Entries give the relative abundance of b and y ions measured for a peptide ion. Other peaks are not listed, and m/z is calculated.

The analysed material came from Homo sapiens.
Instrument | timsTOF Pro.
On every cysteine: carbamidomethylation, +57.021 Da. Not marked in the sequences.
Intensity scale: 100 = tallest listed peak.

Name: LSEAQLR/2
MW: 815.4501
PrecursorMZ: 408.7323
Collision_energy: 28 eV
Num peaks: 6
288.203 100 y(2)
416.262 48 y(3)
487.299 4 y(4)
529.262 47 b(5)
616.341 19 y(5)
703.373 51 y(6)

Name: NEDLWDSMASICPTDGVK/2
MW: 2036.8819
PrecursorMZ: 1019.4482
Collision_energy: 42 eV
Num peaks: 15
359.120 55 b(3)
472.204 100 b(4)
616.330 50 y(6)
658.283 46 b(5)
773.310 51 b(6)
776.361 77 y(7)
889.445 49 y(8)
976.477 27 y(9)
1047.514 29 y(10)
1062.420 60 b(9)
1262.536 69 b(11)
1265.586 45 y(12)
1380.613 41 y(13)
1422.566 62 b(12)
1566.693 16 y(14)

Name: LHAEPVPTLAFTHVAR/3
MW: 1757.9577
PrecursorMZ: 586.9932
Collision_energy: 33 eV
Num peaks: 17
246.156 29 y(2)
251.150 36 b(2)
322.187 34 b(3)
345.224 100 y(3)
451.230 46 b(4)
482.283 32 y(4)
548.283 25 b(5)
556.814 48 y(10)^2+
583.331 41 y(5)
647.351 79 b(6)
730.399 21 y(6)
801.437 63 y(7)
845.452 8 b(8)
914.521 24 y(8)
1015.568 49 y(9)
1029.573 42 b(10)
1112.621 29 y(10)

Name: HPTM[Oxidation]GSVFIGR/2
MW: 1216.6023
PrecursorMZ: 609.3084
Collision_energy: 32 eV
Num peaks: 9
235.119 88 b(2)
345.224 100 y(3)
591.361 52 y(5)
678.393 37 y(6)
726.324 38 b(7)
735.415 56 y(7)
882.450 21 y(8)
983.498 59 y(9)
1080.551 51 y(10)

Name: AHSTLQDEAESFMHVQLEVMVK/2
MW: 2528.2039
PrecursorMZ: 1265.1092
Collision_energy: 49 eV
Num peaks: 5
510.267 100 b(5)
753.353 98 b(7)
846.475 67 y(7)
953.432 74 b(9)
1082.603 20 y(9)

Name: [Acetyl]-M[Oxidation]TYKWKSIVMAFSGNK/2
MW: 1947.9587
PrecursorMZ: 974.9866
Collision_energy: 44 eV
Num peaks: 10
405.209 58 y(4)
623.315 100 y(6)
754.355 52 y(7)
853.424 32 y(8)
896.433 36 b(6)
966.508 52 y(9)
1053.540 27 y(10)
1096.550 33 b(8)
1195.618 33 b(9)
1326.658 5 b(10)

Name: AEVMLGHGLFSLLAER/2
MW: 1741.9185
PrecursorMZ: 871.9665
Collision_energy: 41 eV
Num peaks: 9
300.155 95 b(3)
375.199 70 y(3)
488.283 8 y(4)
688.399 100 y(6)
738.360 80 b(7)
835.467 50 y(7)
948.551 76 y(8)
1005.573 79 y(9)
1142.632 11 y(10)

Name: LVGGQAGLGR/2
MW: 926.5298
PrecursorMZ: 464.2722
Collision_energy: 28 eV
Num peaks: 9
345.224 15 y(3)
402.246 10 y(4)
455.261 14 b(5)
473.283 16 y(5)
583.320 11 b(7)
601.342 25 y(6)
658.363 15 y(7)
715.385 100 y(8)
814.453 19 y(9)

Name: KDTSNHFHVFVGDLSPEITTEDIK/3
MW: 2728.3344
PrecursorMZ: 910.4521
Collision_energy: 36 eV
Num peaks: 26
484.223 100 b(8)^2+
504.266 35 y(4)
533.757 64 b(9)^2+
566.790 64 y(10)^2+
605.314 48 y(5)
607.291 42 b(10)^2+
656.825 48 b(11)^2+
683.311 17 b(6)
685.336 39 b(12)^2+
706.362 43 y(6)
742.849 77 b(13)^2+
799.392 43 b(14)^2+
830.379 45 b(7)
832.425 48 y(15)^2+
842.908 56 b(15)^2+
948.488 18 y(8)
1012.497 76 b(18)^2+
1045.541 78 y(9)
1066.506 40 b(9)
1132.573 31 y(10)
1235.580 6 b(22)^2+
1243.614 73 y(22)^2+
1245.657 28 y(11)
1292.122 27 b(23)^2+
1301.127 43 y(23)^2+
1417.706 22 y(13)

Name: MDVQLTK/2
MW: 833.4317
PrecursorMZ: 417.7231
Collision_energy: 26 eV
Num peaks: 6
361.245 43 y(3)
474.202 64 b(4)
489.303 39 y(4)
587.286 36 b(5)
588.372 70 y(5)
703.398 100 y(6)

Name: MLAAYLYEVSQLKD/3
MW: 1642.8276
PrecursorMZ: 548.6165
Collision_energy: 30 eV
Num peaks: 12
245.132 26 b(2)
316.169 74 b(3)
375.224 41 y(3)
387.206 88 b(4)
503.282 63 y(4)
550.269 92 b(5)
590.314 60 y(5)
663.353 56 b(6)
689.383 40 y(6)
818.425 99 y(7)
826.417 100 b(7)
981.489 46 y(8)

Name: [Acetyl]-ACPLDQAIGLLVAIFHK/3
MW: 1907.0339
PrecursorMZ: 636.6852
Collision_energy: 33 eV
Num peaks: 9
544.324 86 y(4)
615.361 60 y(5)
714.430 63 y(6)
769.459 93 y(14)^2+
817.985 100 y(15)^2+
827.514 18 y(7)
940.598 64 y(8)
997.619 19 y(9)
1110.703 42 y(10)

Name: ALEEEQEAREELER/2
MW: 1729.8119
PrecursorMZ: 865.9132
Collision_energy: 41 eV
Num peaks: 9
417.246 66 y(3)
546.288 69 y(4)
572.256 73 b(5)
675.331 42 y(5)
700.315 37 b(6)
829.357 46 b(7)
902.469 38 y(7)
1159.570 35 y(9)
1185.538 100 b(10)